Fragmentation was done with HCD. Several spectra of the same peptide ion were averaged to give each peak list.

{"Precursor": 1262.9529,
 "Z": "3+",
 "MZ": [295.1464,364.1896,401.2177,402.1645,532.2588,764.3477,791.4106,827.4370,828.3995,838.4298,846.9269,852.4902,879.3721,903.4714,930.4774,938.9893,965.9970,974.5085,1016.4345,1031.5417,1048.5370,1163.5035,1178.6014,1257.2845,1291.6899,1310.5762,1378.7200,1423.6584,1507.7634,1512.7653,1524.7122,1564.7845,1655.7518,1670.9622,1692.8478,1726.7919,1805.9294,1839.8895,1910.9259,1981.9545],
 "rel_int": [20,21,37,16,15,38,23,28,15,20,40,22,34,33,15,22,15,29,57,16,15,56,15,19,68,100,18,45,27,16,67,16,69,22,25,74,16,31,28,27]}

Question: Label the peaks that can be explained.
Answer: y3 +PER at 401.2177; y4 +M at 532.2588; y6 +MT at 764.3477; y7 +D at 879.3721; y8 +H at 1016.4345; y9 +F at 1163.5035; y10 +F at 1310.5762; y11 +I at 1423.6584; y12 +T at 1524.7122; y13 +M at 1655.7518; y14 +A at 1726.7919; y15 +L at 1839.8895; y16 +A at 1910.9259; y17 +A at 1981.9545; b2 +FF at 295.1464; b10 at 1178.6014; b11 +I at 1291.6899; b12 +S at 1378.7200; b13 +E at 1507.7634; b14 +G at 1564.7845; b15 +Q at 1692.8478; b15++ at 846.9269; b16 +I at 1805.9294; b16++ at 903.4714; b17++ +A at 938.9893; b18++ +A at 974.5085; b17-NH3++ at 930.4774; b18-NH3++ at 965.9970; precursor-NH3+++ at 1257.2845; internal SEGQ at 402.1645

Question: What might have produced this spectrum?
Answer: FFINGIRDNTISEGQIAALAMTIFFHDMTMPER
Confidence: 99%
Runners-up: none in contention